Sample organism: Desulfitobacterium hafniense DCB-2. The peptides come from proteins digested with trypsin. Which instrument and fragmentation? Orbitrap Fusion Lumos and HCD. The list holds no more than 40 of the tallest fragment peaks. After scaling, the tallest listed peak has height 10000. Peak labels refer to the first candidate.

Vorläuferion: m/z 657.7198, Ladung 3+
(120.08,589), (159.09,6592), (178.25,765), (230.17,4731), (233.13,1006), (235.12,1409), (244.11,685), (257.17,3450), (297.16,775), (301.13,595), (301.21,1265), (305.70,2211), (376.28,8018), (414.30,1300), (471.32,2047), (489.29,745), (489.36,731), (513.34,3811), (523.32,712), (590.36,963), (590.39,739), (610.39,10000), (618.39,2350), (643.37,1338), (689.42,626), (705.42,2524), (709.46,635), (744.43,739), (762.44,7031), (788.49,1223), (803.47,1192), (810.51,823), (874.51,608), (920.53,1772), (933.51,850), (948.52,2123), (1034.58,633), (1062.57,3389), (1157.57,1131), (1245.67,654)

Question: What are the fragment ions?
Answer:
376.28 y1 +K[TMT6plex]
513.34 y2 +H
257.17 y2^2
610.39 y3 +P
305.70 y3^2
709.46 y4 +V
810.51 y5 +T
301.21 b1 +[TMT6plex]-A
414.30 b2 +L
471.32 b3 +G
618.39 b4 +F
705.42 b5 +S
762.44 b6 +G
948.52 b7 +W
1062.57 b8 +N
744.43 b6-H2O
590.39 a4
920.53 a7
1034.58 a8
235.12 int(PH)
244.11 int(GW)
301.13 int(WN)
120.08 imm(F)
159.09 imm(W)
230.17 whole tag

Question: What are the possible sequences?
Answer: [TMT6plex]-ALGFSGWNVTVPHK[TMT6plex] - 99%

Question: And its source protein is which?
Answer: Shikimate dehydrogenase (NADP(+)) (aroE, Q24UV9), residues 53 to 66.

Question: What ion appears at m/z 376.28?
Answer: The peak at m/z 376.28 belongs to y1, i.e. the last residue (K), charge 1+.